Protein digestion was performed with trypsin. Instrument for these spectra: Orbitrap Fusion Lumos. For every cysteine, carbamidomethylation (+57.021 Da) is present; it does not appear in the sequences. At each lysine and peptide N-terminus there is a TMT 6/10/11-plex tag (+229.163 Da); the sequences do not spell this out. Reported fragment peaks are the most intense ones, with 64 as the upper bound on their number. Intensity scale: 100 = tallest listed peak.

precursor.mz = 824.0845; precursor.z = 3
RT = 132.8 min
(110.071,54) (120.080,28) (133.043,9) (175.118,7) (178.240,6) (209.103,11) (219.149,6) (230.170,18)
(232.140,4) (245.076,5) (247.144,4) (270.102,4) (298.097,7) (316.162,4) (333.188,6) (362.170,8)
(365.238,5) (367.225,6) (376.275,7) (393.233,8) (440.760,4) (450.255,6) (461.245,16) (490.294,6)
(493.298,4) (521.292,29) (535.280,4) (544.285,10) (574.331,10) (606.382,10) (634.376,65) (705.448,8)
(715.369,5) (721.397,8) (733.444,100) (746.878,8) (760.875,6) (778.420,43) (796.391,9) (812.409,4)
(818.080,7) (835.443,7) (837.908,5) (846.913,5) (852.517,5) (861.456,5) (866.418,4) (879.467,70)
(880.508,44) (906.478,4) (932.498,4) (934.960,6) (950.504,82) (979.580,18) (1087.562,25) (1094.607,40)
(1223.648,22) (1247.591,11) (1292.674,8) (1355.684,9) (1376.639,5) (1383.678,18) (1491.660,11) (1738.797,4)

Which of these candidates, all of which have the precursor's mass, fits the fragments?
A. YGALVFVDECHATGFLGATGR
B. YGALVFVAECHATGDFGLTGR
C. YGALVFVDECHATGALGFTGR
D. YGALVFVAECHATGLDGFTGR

YGALVFVDECHATGFLGATGR, labeled A. Matched fragment ions of the b and y series: 27 for A, 11 for B, 25 for C and 11 for D.

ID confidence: 99%
What each peak is: 175.12 (y1), 232.14 (y2), 333.19 (y3), 461.25 (y5), 574.33 (y6), 721.40 (y7), 778.42 (y8), 879.47 (y9), 950.50 (y10), 1087.56 (y11), 544.29 (y11++), 1247.59 (y12), 1376.64 (y13), 1491.66 (y14), 393.23 (b1), 450.26 (b2), 521.29 (b3), 634.38 (b4), 733.44 (b5), 880.51 (b6), 979.58 (b7), 1094.61 (b8), 1223.65 (b9), 1383.68 (b10), 760.88 (b11++), 796.39 (b12++), 846.91 (b13++), 316.16 (y3-NH3), 861.46 (y9-H2O), 932.50 (y10-H2O), 535.28 (y11-H2O++), 837.91 (b13-H2O++), 866.42 (b14-H2O++), 365.24 (a1), 493.30 (a3), 606.38 (a4), 705.45 (a5), 852.52 (a6), 1355.68 (a10), 818.08 (precursor-H2O+++), 209.10 (internal HA), 219.15 (internal VF-CO), 245.08 (internal DE), 247.14 (internal VF), 270.10 (internal CH-CO), 298.10 (internal CH), 362.17 (internal FVD), 110.07 (imm(H)), 120.08 (imm(F)), 133.04 (imm(C(cam))), 230.17 (tag ion)